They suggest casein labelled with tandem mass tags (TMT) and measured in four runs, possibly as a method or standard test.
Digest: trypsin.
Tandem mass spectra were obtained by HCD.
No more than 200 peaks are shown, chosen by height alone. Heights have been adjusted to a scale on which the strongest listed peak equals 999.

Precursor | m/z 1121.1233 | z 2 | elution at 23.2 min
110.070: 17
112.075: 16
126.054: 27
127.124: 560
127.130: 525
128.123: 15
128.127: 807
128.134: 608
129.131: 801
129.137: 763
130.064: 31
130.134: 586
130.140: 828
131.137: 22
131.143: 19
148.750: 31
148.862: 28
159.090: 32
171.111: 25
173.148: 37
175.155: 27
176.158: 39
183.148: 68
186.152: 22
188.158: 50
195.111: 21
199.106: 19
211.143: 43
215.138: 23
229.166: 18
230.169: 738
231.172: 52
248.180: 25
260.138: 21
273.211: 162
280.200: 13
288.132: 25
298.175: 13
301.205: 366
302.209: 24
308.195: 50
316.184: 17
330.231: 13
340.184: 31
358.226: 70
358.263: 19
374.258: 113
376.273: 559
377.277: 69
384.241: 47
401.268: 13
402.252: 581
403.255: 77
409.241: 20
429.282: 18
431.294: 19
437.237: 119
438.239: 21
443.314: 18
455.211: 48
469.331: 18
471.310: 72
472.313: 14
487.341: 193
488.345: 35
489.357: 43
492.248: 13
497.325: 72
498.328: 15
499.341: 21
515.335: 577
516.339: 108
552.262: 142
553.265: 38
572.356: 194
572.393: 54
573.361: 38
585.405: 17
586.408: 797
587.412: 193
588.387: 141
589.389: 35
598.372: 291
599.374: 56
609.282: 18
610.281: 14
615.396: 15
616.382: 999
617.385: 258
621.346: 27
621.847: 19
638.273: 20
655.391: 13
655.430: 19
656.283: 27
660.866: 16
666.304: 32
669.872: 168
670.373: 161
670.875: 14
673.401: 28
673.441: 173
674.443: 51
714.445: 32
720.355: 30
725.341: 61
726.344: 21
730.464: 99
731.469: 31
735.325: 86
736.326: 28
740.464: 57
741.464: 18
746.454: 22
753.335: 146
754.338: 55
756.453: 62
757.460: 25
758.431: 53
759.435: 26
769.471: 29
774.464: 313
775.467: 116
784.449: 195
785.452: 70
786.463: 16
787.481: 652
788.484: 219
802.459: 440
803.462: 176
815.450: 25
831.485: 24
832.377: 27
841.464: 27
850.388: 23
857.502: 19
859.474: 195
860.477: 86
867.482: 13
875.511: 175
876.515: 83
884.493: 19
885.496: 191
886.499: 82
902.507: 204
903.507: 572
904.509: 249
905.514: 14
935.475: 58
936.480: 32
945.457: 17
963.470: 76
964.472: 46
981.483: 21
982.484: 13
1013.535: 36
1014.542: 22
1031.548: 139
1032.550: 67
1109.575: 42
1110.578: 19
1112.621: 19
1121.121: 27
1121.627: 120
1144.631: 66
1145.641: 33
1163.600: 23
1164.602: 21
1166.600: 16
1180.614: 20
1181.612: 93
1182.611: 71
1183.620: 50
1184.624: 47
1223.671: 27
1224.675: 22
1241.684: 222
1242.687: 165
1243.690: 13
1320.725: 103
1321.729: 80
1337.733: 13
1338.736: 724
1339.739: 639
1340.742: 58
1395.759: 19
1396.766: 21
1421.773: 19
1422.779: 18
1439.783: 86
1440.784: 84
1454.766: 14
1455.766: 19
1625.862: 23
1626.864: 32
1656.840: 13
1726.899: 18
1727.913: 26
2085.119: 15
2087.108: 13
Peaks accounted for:
m/z 616.382: b4
m/z 130.140: reporter
m/z 128.127: reporter
m/z 129.131: reporter
m/z 586.408: y3
m/z 129.137: reporter
m/z 230.169: whole tag
m/z 1338.736: y11
m/z 787.481: y6
m/z 1339.739: y11 M+1
m/z 128.134: reporter
m/z 130.134: reporter
m/z 402.252: b2
m/z 515.335: b3
m/z 903.507: b6
m/z 127.124: reporter
m/z 376.273: y1
m/z 127.130: reporter
m/z 802.459: b5
m/z 301.205: b1
m/z 774.464: a5
m/z 598.372: b4-18
m/z 617.385: b4 M+1
m/z 904.509: b6 M+1
m/z 1241.684: y10
m/z 788.484: y6 M+1
m/z 902.507: y7
m/z 784.449: b5-18
m/z 487.341: a3
m/z 587.412: y3 M+1
m/z 885.496: b6-18
m/z 803.462: b5 M+1
m/z 875.511: a6
m/z 673.441: y4
m/z 669.872: y11(2+)
m/z 1242.687: y10 M+1
m/z 273.211: a1
m/z 670.373: y11(2+) M+1
m/z 552.262: int. PPLED
m/z 588.387: a4
m/z 1031.548: y8
m/z 437.237: int. PPLE
m/z 775.467: a5 M+1
m/z 374.258: a2
m/z 516.339: b3 M+1
m/z 1320.725: y11-18
m/z 730.464: y5
m/z 1439.783: y12
m/z 1440.784: y12 M+1
m/z 876.515: a6 M+1
m/z 886.499: b6-18 M+1
m/z 1321.729: y11-18 M+1
m/z 403.255: b2 M+1
m/z 497.325: b3-18
m/z 785.452: b5-18 M+1
m/z 377.277: y1 M+1
m/z 183.148: int. PL-28
m/z 1032.550: y8 M+1
m/z 1144.631: y9
m/z 1340.742: y11 M+2
m/z 599.374: b4-18 M+1
m/z 231.172: whole tag M+1
m/z 674.443: y4 M+1
m/z 308.195: int. PPL
m/z 455.211: int. PLED
m/z 384.241: b2-18
m/z 489.357: y2
m/z 211.143: int. PL
m/z 553.265: int. PPLED M+1
m/z 1013.535: y8-18
m/z 589.389: a4 M+1
m/z 488.345: a3 M+1
m/z 1145.641: y9 M+1
m/z 1626.864: y13 M+1
m/z 159.090: imm W
m/z 731.469: y5 M+1
m/z 340.184: int. PLE
m/z 769.471: y6-18
m/z 1121.121: prec(2+)
m/z 1223.671: y10-18
m/z 621.346: y10(2+)
m/z 1727.913: y14 M+1
m/z 171.111: int. TP-28
m/z 288.132: int. TW
m/z 302.209: b1 M+1
m/z 215.138: int. TL
m/z 1625.862: y13
m/z 131.137: reporter
m/z 1224.675: y10-18 M+1
m/z 1014.542: y8-18 M+1
m/z 195.111: int. PP
m/z 438.239: int. PPLE M+1
m/z 260.138: int. TW-28
m/z 409.241: int. TPPL
m/z 131.143: reporter
m/z 358.263: y1-18
m/z 655.430: y4-18
m/z 884.493: y7-18
m/z 199.106: int. TP
m/z 1455.766: b11 M+1
m/z 1421.773: y12-18
m/z 621.847: y10(2+) M+1
m/z 1726.899: y14
m/z 1422.779: y12-18 M+1
m/z 609.282: int. PPLEDG
m/z 316.184: int. TLT
m/z 660.866: y11-18(2+)
m/z 786.463: b5-18 M+2
m/z 128.123: reporter
m/z 498.328: b3-18 M+1
m/z 905.514: b6 M+2
m/z 670.875: y11(2+) M+2
m/z 1454.766: b11
m/z 610.281: int. PPLEDG M+1
m/z 298.175: int. SPI
m/z 1243.690: y10 M+2
Candidate peptides: {"(+229.16)-ATLTWTPPLEDGGSPIK(+229.16)": 0.99}
Elemental formula: C97[13C]8H167N21[15N]2O30
Theoretical neutral mass: 2240.2458 Da
Cleavages seen: 16 of 16
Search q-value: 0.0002
Stretches of unproven order: none